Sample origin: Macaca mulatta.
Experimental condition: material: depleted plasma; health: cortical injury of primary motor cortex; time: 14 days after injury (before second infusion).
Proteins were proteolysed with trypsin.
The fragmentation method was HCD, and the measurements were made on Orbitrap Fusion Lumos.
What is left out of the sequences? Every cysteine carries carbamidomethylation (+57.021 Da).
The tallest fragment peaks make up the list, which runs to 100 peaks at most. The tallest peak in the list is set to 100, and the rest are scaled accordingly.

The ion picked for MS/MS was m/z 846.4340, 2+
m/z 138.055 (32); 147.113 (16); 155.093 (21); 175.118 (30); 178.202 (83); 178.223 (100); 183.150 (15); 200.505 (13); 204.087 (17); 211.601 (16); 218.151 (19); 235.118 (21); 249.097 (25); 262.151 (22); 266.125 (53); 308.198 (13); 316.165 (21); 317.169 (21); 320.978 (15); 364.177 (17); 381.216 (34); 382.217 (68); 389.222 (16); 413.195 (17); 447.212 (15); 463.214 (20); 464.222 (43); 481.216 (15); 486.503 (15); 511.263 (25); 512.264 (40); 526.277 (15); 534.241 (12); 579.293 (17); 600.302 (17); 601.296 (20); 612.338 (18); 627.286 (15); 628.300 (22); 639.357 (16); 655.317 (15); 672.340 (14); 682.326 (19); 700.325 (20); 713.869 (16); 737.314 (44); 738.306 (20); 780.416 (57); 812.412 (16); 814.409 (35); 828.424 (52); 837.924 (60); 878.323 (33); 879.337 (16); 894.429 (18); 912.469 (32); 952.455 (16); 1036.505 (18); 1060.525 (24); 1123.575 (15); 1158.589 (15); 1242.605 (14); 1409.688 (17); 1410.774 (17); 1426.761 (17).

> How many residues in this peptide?
The peptide is 14 residues long.

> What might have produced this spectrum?
HQFLLTGDTQGRYR
How sure: near certain

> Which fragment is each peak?
y1	175.118
y6	780.416
y8	952.455
y12	1426.761
y12²⁺	713.869
b2	266.125
b3	413.195
b4	526.277
b5	639.357
b8	912.469
b2-NH3	249.097
b8-H2O	894.429
b10-H2O	1123.575
prec-NH3²⁺	837.924

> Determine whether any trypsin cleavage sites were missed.
1 (after R12).